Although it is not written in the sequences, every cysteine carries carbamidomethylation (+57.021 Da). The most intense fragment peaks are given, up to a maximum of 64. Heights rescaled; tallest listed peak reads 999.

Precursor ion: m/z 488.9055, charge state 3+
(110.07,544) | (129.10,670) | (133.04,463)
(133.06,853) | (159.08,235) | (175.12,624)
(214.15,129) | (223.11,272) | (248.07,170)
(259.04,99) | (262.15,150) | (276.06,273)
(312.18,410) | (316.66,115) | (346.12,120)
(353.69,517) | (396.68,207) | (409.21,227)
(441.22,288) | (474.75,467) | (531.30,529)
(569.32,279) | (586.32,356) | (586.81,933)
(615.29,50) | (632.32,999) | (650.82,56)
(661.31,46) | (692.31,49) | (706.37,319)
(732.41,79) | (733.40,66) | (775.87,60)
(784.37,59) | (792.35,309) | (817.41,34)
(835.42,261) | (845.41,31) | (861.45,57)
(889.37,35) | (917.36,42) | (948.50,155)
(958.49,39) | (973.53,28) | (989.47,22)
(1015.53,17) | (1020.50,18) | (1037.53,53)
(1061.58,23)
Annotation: 175.12 (y1) | 312.18 (y2) | 441.22 (y3) | 569.32 (y4) | 706.37 (y5) | 353.69 (y5++) | 835.42 (y6) | 948.50 (y7) | 474.75 (y7++) | 1061.58 (y8) | 531.30 (y8++) | 276.06 (b2) | 817.41 (y6-H2O) | 409.21 (y6-H2O++) | 586.32 (y9-H2O++) | 586.81 (y9-NH3++) | 248.07 (a2) | 110.07 (imm. H) | 133.04 (imm. C(cam))
Peptide: DCQLLEHKEHR [firm, 99%]
Molecular formula: C60H97N21O20S
Calculated monoisotopic mass: 1463.6939 Da
Mass error: +0.5 ppm
Explained intensity: 58%
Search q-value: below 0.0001
Observed mass: 1463.695 Da
Order taken from the database: D1-C2

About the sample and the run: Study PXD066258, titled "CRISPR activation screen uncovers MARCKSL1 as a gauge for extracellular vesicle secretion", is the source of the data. Sample organism: Homo sapiens. TurboID streptavidin pull-down gel bands; reduction, alkylation, in-gel trypsin digestion. Protein cleavage by trypsin. For these spectra the fragmentation method was HCD.